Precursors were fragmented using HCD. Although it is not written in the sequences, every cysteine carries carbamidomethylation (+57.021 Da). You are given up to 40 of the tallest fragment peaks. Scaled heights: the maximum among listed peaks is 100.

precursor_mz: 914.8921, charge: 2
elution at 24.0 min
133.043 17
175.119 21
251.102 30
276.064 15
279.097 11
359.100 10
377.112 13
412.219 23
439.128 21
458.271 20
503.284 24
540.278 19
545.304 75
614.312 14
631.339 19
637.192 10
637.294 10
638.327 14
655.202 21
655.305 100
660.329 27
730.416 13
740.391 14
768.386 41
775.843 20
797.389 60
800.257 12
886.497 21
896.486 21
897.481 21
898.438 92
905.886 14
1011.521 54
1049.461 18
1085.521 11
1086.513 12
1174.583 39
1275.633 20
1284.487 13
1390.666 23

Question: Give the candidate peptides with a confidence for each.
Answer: DYCDTYLTHDSPSVR
Assignment confidence: secure, 99%

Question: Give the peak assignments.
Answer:
ion	m/z
C(cam) immonium	133.043
y1	175.119
a2	251.102
int. CD	276.064
b2	279.097
int. CDT-H2O	359.100
int. CDT	377.112
b3	439.128
y4	458.271
y5	545.304
b5-H2O	637.192
b5	655.202
y6	660.329
y13++	775.843
y7	797.389
b6-H2O	800.257
y8	898.438
parent-H2O++	905.886
y9	1011.521
y10	1174.583
y11	1275.633
b10	1284.487
y12	1390.666

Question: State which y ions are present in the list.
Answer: y1, y4, y5, y6, y7, y8, y9, y10, y11, y12 and y13.